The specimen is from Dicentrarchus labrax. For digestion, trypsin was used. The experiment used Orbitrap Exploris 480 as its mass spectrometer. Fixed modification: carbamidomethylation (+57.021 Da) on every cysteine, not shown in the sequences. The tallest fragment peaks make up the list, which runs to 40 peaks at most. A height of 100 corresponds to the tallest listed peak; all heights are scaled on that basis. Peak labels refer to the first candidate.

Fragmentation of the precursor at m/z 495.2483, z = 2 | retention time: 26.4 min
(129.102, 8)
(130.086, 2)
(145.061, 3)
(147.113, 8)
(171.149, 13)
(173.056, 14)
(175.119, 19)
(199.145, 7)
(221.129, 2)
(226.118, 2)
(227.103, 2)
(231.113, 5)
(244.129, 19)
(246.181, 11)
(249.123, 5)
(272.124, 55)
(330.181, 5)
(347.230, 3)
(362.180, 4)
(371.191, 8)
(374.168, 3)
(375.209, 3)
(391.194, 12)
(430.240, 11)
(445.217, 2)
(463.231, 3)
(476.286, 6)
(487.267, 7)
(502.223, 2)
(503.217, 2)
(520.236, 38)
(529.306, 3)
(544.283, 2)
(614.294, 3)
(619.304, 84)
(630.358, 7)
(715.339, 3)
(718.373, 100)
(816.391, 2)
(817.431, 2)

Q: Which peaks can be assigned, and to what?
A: y1 +R 175.119, y3 +TD 391.194, y4 +E 520.236, y5 +V 619.304, y6 +V 718.373, b2 +DG 173.056, b3 +V 272.124, b4 +V 371.191, y3-NH3 374.168, y4-H2O 502.223, a2 145.061, a3 244.129, internal VV-CO 171.149, internal VV 199.145

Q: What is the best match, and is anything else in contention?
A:
  DGVVVETDR | 99%

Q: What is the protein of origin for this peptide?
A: Sushi domain-containing protein (LOC127362481, A0A8P4GD71), residues 267 to 275.